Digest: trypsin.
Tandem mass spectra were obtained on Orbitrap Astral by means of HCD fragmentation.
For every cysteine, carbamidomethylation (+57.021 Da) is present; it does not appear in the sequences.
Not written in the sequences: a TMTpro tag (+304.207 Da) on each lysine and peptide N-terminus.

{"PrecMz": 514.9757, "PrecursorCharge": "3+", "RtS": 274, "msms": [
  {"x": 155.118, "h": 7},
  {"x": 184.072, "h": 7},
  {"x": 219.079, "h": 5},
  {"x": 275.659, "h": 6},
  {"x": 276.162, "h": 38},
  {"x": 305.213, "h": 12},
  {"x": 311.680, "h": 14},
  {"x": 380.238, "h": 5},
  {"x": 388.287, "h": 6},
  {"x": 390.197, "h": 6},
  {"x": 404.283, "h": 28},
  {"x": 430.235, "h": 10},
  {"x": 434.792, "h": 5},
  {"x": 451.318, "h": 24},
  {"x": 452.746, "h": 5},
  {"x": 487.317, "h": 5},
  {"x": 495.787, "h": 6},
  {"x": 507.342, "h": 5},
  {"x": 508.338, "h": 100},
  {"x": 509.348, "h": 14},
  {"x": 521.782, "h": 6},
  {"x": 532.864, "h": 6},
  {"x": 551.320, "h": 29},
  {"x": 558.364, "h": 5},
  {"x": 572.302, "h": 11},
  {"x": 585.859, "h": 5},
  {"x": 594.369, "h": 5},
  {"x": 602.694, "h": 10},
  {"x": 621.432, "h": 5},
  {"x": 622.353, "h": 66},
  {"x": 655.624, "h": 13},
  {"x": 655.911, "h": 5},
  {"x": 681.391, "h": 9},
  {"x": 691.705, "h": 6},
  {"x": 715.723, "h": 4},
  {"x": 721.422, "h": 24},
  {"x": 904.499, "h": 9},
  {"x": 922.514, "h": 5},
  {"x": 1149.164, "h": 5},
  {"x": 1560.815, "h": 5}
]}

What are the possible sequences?
VM[+15.9949]AVNSIGK
How sure: high

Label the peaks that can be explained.
451.32 -> y1, 508.34 -> y2, 621.43 -> y3, 404.28 -> b1, 551.32 -> b2, 622.35 -> b3, 721.42 -> b4, 922.51 -> b6, 487.32 -> b2-CH4SO, 904.50 -> b6-H2O, 594.37 -> a3, 219.08 -> internal M[+15.9949]A, 305.21 -> tag ion

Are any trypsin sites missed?
Zero missed sites.

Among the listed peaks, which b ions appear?
b1, b2, b3, b4 and b6.

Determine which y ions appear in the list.
y1, y2 and y3.